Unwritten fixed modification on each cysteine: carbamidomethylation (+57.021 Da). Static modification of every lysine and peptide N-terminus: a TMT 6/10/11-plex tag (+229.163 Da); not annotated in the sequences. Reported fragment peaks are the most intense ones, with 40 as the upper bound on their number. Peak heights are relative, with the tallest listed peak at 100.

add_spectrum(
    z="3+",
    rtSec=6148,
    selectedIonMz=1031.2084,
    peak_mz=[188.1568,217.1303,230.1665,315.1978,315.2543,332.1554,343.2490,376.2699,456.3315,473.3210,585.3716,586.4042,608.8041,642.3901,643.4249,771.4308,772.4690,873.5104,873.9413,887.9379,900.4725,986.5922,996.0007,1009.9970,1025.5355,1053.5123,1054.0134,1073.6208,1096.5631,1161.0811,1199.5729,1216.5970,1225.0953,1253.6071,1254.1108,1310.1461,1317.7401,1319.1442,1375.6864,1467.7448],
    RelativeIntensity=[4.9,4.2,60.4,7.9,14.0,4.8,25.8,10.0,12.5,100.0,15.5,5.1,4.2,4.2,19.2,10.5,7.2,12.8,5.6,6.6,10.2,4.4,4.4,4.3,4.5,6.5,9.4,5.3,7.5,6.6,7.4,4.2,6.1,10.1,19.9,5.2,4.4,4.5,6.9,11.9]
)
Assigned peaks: 473.32 (y2); 230.17 (whole tag); 343.25 (b1); 1254.11 (b21²⁺ 13C); 643.42 (y4); 585.37 (b3); 315.25 (a1); 873.51 (y6); 456.33 (b2); 771.43 (b5); 900.47 (b6); 1253.61 (b21²⁺); 376.27 (y1); 1054.01 (b17²⁺ 13C); 1096.56 (y18²⁺); 1199.57 (b8-NH3); 772.47 (y5); 887.94 (b14²⁺); 1053.51 (b17²⁺); 1225.10 (b20²⁺); 1073.62 (y8); 1310.15 (b22²⁺); 586.40 (y3); 332.16 (SPF internal); 1025.54 (p-NH3³⁺); 1317.74 (y10); 986.59 (y7); 1010.00 (b16²⁺); 642.39 (b4); 1216.60 (b8); 608.80 (b8²⁺)
Best candidate: LLEGEECRIGFGPSPFSLTEGLPK
How sure: very high, 99%
PTMs: only the fixed ones | Monoisotopic mass: 3090.6466 Da | Precursor error: -14.0 ppm | Share of listed intensity explained: 88% | Bonds covered: 16 of 23 | Protein: Neurofilament heavy polypeptide (Nefh, P19246) | Protein positions: 403-426 | Organism: Mus musculus | Observed mass: 3090.603 Da | Order taken from the database: C7-R8, I9-S14, P15-F16

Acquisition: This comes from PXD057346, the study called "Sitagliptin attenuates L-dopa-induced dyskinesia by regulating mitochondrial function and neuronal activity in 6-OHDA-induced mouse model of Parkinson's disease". Origin (species): Mus musculus. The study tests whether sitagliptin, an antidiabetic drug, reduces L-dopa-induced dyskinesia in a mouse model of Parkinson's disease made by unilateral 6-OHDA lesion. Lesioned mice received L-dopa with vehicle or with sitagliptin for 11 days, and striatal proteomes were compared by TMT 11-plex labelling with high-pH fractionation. Digest: trypsin. The fragmentation method was HCD, and the measurements were made on Orbitrap Exploris 240.